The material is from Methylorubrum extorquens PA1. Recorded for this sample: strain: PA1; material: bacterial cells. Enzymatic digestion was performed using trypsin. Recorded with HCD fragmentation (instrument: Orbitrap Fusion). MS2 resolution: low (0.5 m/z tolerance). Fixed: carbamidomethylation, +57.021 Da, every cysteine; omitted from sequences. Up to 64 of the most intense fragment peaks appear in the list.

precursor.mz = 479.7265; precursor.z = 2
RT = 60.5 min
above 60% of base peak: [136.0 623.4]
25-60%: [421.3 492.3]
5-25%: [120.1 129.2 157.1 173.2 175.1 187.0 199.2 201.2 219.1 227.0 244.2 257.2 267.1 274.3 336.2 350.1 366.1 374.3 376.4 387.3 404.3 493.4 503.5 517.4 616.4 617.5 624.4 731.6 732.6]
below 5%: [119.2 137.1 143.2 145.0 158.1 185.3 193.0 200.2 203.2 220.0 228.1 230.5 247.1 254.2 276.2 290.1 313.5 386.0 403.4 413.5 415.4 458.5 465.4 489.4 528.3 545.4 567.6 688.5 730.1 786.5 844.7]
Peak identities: F immonium = 120.1, Y immonium = 136.0, a2 = 145.0, y1-H2O = 157.1, b2 = 173.2, y1 = 175.1, y2-NH3 = 257.2, y2 = 274.3, b3 = 336.2, y3-NH3 = 404.3, y3 = 421.3, y4 = 492.3, y4 M+1 = 493.4, y5 = 623.4, y5 M+1 = 624.4
Top candidate: DGYMAFVR
Conf.: 99%
Molecular formula: C43H63N11O12S | Bonds covered: 6 of 7 | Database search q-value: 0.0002 | Order not shown by the fragments: D1-G2